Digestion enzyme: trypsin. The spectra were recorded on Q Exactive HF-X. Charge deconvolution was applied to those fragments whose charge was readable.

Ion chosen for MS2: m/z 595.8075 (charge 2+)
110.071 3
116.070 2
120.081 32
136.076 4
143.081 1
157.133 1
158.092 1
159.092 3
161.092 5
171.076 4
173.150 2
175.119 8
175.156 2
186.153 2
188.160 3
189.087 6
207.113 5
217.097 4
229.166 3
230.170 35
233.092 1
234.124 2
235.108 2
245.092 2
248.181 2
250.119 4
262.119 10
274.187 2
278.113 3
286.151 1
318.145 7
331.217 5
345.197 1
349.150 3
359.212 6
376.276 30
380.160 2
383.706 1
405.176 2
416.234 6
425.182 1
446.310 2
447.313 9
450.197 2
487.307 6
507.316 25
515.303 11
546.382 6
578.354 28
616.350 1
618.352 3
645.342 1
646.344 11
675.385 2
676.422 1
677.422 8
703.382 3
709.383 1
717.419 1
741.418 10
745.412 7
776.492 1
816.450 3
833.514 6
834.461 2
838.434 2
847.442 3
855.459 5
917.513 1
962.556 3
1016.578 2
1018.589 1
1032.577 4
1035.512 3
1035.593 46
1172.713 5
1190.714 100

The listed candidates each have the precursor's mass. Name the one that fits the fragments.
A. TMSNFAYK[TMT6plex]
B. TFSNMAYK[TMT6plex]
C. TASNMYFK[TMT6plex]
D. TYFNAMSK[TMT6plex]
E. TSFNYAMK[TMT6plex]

Choose E, TSFNYAMK[TMT6plex]. Matching the b and y ions to the spectrum gives 2 for A, 4 for B, 1 for C, 1 for D and 7 for E.

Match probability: 99%
Fragment annotation:
- imm F, 120.081
- imm Y, 136.076
- a2, 161.092
- b2-18, 171.076
- b2, 189.087
- whole tag, 230.170
- b3-18, 318.145
- internal SFN, 349.150
- y1, 376.276
- internal FNY, 425.182
- b4, 450.197
- y2, 507.316
- y3, 578.354
- y4, 741.418
- y5-17, 838.434
- y5, 855.459